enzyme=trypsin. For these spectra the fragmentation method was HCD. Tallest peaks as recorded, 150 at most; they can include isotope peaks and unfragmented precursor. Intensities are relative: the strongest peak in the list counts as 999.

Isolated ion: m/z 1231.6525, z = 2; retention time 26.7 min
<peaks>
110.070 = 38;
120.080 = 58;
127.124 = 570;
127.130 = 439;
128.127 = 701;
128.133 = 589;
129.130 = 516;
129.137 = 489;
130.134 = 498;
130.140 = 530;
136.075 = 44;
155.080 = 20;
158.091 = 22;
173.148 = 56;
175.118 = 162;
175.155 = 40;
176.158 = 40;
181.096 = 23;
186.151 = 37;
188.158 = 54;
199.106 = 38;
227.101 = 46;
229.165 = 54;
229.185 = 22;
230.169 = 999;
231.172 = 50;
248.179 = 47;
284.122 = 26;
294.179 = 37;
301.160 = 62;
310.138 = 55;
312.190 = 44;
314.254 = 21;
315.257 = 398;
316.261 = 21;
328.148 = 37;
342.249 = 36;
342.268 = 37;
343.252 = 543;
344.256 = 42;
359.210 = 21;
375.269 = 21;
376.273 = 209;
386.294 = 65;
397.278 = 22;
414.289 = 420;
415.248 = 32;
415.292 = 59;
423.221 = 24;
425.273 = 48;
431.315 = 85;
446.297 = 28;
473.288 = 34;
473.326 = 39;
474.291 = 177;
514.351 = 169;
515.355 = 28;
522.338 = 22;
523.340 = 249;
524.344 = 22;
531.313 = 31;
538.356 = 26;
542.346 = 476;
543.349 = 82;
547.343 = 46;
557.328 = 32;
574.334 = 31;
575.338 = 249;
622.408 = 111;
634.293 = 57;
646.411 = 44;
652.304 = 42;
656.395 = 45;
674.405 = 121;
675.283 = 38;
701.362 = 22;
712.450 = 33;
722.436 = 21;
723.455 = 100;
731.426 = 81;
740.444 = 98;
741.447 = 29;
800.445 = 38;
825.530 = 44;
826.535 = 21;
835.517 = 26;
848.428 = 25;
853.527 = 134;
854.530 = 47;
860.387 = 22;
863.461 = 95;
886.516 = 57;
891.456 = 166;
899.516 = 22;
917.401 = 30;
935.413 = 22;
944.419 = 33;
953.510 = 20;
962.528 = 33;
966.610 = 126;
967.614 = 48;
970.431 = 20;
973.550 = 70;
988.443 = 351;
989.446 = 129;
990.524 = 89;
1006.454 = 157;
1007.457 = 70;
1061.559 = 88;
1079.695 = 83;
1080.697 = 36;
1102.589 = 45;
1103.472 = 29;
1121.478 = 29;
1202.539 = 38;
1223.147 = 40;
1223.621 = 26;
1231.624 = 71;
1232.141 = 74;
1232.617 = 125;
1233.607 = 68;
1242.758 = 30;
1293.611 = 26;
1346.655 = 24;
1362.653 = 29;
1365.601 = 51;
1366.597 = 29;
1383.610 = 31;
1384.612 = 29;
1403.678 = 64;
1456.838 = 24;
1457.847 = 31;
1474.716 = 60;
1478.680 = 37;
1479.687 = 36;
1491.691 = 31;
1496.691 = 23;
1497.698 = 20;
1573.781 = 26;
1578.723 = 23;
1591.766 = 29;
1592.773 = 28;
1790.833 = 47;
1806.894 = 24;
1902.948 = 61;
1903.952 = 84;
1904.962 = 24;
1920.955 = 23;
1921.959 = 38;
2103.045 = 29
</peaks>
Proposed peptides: {"(tmt)-IAQPTLLLYVDAGPETM(ox)TQR": "99%"}
Chemical formula: C106[13C]4H181N26[15N]O34S; Error: -7.5 ppm; Cleavages seen: 13 of 19; Neutral mass: 2461.290 Da; Order not shown by the fragments: P4-T5, G13-E15, T16-Q19
Labelled peaks: 175.118: y1, 652.304: y5, 935.413: y8, 1006.454: y9, 1121.478: y10, 1383.610: y12, 1496.691: y13, 1920.955: y17, 343.252: b1, 414.289: b2, 542.346: b3, 740.444: b5, 853.527: b6, 966.610: b7, 1079.695: b8, 1242.758: b9, 1456.838: b11, 158.091: y1-17, 634.293: y5-18, 860.387: y7-18, 917.401: y8-18, 988.443: y9-18, 1103.472: y10-18, 1202.539: y11-18, 1365.601: y12-18, 1478.680: y13-18, 1591.766: y14-18, 1806.894: y16-17, 1902.948: y17-18, 722.436: b5-18, 835.517: b6-18, 315.257: a1, 386.294: a2, 514.351: a3, 712.450: a5, 825.530: a6, 1223.147: precursor-17^2, 155.080: internal-GP, 181.096: internal-PT-18, 199.106: internal-PT, 227.101: internal-PE, 284.122: internal-GPE, 294.179: internal-PTL-18, 310.138: internal-PET-18, 312.190: internal-PTL, 328.148: internal-PET, 425.273: internal-PTLL, 538.356: internal-PTLLL, 136.075: imm Y, 230.169: tag ion, 127.124: reporter, 127.130: reporter, 128.127: reporter, 128.133: reporter, 129.130: reporter, 129.137: reporter, 130.134: reporter, 130.140: reporter, 231.172: tag ion isotope, 316.261: a1 isotope, 344.256: b1 isotope, 415.292: b2 isotope, 515.355: a3 isotope, 543.349: b3 isotope, 741.447: b5 isotope, 826.535: a6 isotope, 854.530: b6 isotope, 967.614: b7 isotope, 989.446: y9-18 isotope, 1007.457: y9 isotope, 1080.697: b8 isotope, 1366.597: y12-18 isotope, 1384.612: y12 isotope, 1457.847: b11 isotope, 1479.687: y13-18 isotope, 1497.698: y13 isotope, 1592.773: y14-18 isotope, 1903.952: y17-18 isotope, 1904.962: y17-18 2nd isotope, 1921.959: y17 isotope